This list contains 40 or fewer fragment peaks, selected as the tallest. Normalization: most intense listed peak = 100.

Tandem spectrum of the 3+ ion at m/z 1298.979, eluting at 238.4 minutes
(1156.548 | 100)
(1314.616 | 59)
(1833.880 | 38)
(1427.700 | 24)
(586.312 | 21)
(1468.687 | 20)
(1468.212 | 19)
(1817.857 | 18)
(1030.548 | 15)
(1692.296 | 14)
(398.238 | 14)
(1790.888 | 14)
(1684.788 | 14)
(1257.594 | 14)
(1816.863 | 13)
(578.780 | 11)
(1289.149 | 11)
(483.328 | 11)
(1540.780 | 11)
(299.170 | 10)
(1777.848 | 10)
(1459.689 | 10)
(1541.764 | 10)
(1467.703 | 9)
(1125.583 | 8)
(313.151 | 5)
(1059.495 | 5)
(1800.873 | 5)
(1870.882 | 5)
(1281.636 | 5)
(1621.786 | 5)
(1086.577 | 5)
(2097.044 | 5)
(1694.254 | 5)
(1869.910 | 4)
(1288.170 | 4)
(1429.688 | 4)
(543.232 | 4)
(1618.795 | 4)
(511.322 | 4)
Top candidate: LVQGISFSQPTC(+57.02)PDHMLLNSQLLGTPGSSQNPWQR with an M+1 precursor
Confidence: 0.90
Competing matches: none
Modifications: carbamidomethylation on C12; Chemical formula: C169H265N49O53S2; Intensity explained: 60%; From protein: Serine/threonine-protein kinase Chk1 (CHEK1, O14757); Residues: 338-372; Measured neutral mass: 3893.915 Da (M+1 peak)
Fragment annotation: 299.170 int(QGI), 313.151 int(SQP), 398.238 b4, 483.328 a5, 511.322 b5, 578.780 y10^2, 586.312 y4, 1059.495 y9, 1156.548 y10, 1257.594 y11, 1281.636 b23-H2O^2, 1314.616 y12, 1427.700 y13, 1467.703 y26^2, 1468.212 y26^2 iso1, 1540.780 y14, 1692.296 y30^2, 1869.910 y17

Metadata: The sample analysed here came from Homo sapiens. Experimental condition: material: cell lysate tryptic digest; method: 1D RP UHPLC-MS/MS, 360 min gradient. Proteins were cut into peptides with trypsin. For these spectra the fragmentation method was HCD.